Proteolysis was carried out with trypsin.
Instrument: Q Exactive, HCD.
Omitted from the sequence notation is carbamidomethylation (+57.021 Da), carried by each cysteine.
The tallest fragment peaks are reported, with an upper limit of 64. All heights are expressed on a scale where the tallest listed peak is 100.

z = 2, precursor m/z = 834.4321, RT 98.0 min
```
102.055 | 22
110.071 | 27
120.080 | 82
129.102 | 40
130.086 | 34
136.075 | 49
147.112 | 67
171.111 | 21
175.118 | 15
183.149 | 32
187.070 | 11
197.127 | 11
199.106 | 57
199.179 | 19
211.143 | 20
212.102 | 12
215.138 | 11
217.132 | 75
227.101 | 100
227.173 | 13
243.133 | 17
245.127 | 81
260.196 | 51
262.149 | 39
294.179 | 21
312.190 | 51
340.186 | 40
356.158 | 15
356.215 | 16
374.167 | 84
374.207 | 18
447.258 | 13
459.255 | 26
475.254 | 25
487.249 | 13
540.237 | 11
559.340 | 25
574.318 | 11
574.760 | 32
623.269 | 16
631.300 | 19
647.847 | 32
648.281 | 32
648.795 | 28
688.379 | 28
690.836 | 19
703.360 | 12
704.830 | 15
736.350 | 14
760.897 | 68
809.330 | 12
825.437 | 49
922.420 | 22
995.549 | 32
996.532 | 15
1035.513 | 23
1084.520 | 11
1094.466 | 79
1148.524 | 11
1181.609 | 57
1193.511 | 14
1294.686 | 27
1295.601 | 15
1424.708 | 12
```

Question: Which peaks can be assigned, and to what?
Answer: E immonium at 102.055, H immonium at 110.071, F immonium at 120.080, y_1-H2O at 129.102, y_1-NH3 at 130.086, y_1 at 147.112, int LG at 171.111, int GE at 187.070, int PE-CO at 199.106, int II-CO at 199.179, int EL-CO at 215.138, a_2 at 217.132, int PE at 227.101, int II at 227.173, int EL at 243.133, b_2 at 245.127, y_2 at 260.196, int PEL at 340.186, b_3-H2O at 356.158, int EII at 356.215, b_3 at 374.167, a_4 at 459.255, b_4 at 487.249, y_5 at 559.340, b_11-H2O 2+ at 574.760, y_12 2+ at 647.847, b_12 2+ at 648.281, y_6 at 688.379, y_13-H2O 2+ at 703.360, b_13 2+ at 704.830, y_14 2+ at 760.897, y_7 at 825.437, y_9 at 995.549, b_11-H2O at 1148.524, y_11 at 1181.609, y_12 at 1294.686, b_12 at 1295.601

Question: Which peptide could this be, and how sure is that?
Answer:
1. FPELGEGLHEGEIIK	99%

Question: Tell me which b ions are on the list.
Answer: b2, b3, b4, b12 and b13.

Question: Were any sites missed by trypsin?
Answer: Missed cleavages: none.